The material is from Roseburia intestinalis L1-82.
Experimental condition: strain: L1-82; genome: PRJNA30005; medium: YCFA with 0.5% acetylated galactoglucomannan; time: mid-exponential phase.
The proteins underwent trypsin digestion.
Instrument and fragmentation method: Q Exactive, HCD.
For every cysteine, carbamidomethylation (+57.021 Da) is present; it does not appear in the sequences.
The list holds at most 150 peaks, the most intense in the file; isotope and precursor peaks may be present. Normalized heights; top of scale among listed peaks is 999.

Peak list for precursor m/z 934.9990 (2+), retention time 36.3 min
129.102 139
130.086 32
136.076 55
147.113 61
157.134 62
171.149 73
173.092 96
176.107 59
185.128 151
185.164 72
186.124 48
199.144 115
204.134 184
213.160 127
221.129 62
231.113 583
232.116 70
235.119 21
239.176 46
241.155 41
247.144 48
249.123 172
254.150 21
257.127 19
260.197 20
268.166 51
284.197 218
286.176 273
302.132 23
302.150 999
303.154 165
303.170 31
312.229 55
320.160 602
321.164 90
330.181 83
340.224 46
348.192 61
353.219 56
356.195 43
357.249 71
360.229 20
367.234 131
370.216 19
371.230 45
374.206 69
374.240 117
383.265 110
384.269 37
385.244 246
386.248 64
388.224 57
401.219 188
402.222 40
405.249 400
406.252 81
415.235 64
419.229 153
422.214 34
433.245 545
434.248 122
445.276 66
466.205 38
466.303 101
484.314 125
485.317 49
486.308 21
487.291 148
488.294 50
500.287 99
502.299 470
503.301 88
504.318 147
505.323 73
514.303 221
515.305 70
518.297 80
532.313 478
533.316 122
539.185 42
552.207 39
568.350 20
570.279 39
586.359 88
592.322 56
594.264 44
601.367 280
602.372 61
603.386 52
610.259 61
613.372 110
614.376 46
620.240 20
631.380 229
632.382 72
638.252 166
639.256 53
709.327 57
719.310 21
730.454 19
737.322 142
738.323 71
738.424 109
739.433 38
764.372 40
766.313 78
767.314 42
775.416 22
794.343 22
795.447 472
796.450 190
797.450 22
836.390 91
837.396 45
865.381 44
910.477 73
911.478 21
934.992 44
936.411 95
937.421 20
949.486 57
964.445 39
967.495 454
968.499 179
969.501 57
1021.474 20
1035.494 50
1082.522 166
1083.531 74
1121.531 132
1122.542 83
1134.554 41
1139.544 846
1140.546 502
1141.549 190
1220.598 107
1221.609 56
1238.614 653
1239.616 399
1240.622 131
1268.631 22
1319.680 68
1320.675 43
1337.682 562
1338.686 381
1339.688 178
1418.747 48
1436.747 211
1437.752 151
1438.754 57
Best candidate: FTALVVVGDGN[Deamidated]GHVGAGLGK
Confidence in the match: 0.99
Mods: deamidation on N11; Elemental formula: C83H133N23O26; Mass error: +2.3 ppm; Source protein: Small ribosomal subunit protein uS5 (rpsE, C7GCY7); Residues: 35-54; Measured neutral mass: 1867.983 Da; Residues the ladder does not order: F1-T2, G17-L18
Fragment matches:
147.113	y1
204.134	y2
374.240	y4
445.276	y5
502.299	y6
601.367	y7
738.424	y8
795.447	y9
910.477	y10
967.495	y11
1082.522	y12
1139.544	y13
570.279	y13^2
1238.614	y14
1337.682	y15
1436.747	y16
775.416	y17^2
249.123	b2
320.160	b3
433.245	b4
532.313	b5
631.380	b6
730.454	b7
1268.631	b13
129.102	y1-18
130.086	y1-17
186.124	y2-18
1121.531	y13-18
1220.598	y14-18
1319.680	y15-18
1418.747	y16-18
231.113	b2-18
302.150	b3-18
415.235	b4-18
514.303	b5-18
613.372	b6-18
221.129	a2
405.249	a4
504.318	a5
603.386	a6
934.992	precursor^2
157.134	int AL-28
171.149	int VV-28
173.092	int TA
185.128	int AL
185.164	int LV-28
199.144	int VV
213.160	int LV
268.166	int TAL-18
284.197	int ALV
286.176	int TAL
312.229	int LVV
383.265	int ALVV
385.244	int TALV
232.116	b2-18 iso1
303.154	b3-18 iso1
321.164	b3 iso1
384.269	int ALVV iso1
386.248	int TALV iso1
406.252	a4 iso1
434.248	b4 iso1
503.301	y6 iso1
505.323	a5 iso1
515.305	b5-18 iso1
533.316	b5 iso1
602.372	y7 iso1
614.376	b6-18 iso1
632.382	b6 iso1
739.433	y8 iso1
796.450	y9 iso1
797.450	y9 iso2
911.478	y10 iso1
968.499	y11 iso1
969.501	y11 iso2
1083.531	y12 iso1
1122.542	y13-18 iso1
1140.546	y13 iso1
1141.549	y13 iso2
1221.609	y14-18 iso1
1239.616	y14 iso1
1240.622	y14 iso2
1320.675	y15-18 iso1
1338.686	y15 iso1
1339.688	y15 iso2
1437.752	y16 iso1
1438.754	y16 iso2